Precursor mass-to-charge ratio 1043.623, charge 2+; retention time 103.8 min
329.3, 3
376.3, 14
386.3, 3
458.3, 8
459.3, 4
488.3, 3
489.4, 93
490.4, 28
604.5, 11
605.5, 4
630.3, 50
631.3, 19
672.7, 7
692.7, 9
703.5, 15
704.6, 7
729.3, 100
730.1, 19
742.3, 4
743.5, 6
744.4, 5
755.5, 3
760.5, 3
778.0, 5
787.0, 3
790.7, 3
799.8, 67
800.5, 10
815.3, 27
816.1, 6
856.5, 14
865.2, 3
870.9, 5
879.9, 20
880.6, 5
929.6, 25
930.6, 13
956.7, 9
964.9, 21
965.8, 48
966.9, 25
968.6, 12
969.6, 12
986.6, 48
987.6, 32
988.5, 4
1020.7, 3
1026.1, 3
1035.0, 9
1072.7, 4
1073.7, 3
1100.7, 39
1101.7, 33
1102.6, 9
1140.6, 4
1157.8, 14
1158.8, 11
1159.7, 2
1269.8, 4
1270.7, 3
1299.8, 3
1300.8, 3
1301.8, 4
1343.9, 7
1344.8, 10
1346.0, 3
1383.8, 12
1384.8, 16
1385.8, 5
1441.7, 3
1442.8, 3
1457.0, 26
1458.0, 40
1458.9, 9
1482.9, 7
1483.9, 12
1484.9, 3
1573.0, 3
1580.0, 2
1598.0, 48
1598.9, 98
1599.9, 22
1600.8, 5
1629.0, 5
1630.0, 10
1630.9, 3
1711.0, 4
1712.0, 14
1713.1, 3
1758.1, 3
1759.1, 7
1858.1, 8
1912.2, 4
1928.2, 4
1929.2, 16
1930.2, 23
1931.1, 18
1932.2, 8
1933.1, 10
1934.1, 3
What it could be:
* [TMT6plex]-VEGDLK[TMT6plex]GPEVDIK[TMT6plex]	about even, 50%
* [TMT6plex]-VEGDLK[TMT6plex]GPEVDLK[TMT6plex]	about even, 50%
Mass alone cannot separate the I and L versions.
Neutral mass: 2085.231 Da
Fragment annotation (top candidate): 376.3 is y(1), 489.4 is y(2), 604.5 is y(3), 703.5 is y(4), 929.6 is y(6), 986.6 is y(7), 1343.9 is y(8), 672.7 is y(8)++, 1457.0 is y(9), 729.3 is y(9)++, 1629.0 is y(11), 815.3 is y(11)++, 1758.1 is y(12), 879.9 is y(12)++, 329.3 is b(1), 458.3 is b(2), 630.3 is b(4), 743.5 is b(5), 1100.7 is b(6), 1157.8 is b(7), 1383.8 is b(9), 692.7 is b(9)++, 1482.9 is b(10), 1598.0 is b(11), 799.8 is b(11)++, 1711.0 is b(12), 968.6 is y(7)-H2O, 969.6 is y(7)-NH3, 1580.0 is b(11)-H2O, 1072.7 is a(6), 1035.0 is precursor-H2O++, 490.4 is y(2) iso1, 605.5 is y(3) iso1, 631.3 is b(4) iso1, 704.6 is y(4) iso1, 930.6 is y(6) iso1, 987.6 is y(7) iso1, 1101.7 is b(6) iso1, 1158.8 is b(7) iso1

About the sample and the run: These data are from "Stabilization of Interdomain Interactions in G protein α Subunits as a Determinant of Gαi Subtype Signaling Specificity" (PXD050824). The sample is from Homo sapiens. Digested with trypsin. For these measurements the instrument was Orbitrap Fusion and fragmentation was done by CID. Fragment m/z values are accurate only to about 0.5.